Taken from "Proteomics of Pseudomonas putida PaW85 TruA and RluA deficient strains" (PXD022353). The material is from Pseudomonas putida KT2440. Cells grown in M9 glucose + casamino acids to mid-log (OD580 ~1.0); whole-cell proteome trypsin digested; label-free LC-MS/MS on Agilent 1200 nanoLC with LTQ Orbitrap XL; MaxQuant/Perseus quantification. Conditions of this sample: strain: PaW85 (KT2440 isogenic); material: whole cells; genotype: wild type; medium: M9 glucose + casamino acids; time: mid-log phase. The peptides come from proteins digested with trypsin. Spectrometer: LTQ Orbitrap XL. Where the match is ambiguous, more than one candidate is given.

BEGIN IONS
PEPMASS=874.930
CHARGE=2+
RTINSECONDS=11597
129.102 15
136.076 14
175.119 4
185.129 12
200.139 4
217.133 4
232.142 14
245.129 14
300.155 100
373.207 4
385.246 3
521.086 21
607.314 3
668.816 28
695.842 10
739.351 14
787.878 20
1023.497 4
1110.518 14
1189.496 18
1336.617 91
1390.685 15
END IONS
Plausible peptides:
1. LADLPESGQ[Deamidated]MVLFDGR, 0.90
Elemental formula: C76H121N19O26S; Intensity explained: 64%; Cleavages seen: 8 of 15; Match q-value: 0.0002; From protein: DNA-directed RNA polymerase subunit beta (rpoB, Q88QP2); Location: 1216-1231; Protein's organism: Pseudomonas putida; Residues whose order the peaks leave open: L1-A2, P5-E6, G8-V11, L12-D14
Labelled peaks: 175.119 -> y1, 232.142 -> y2, 607.314 -> y5, 1023.497 -> y9, 1110.518 -> y10, 1336.617 -> y12, 668.816 -> y12++, 185.129 -> b2, 300.155 -> b3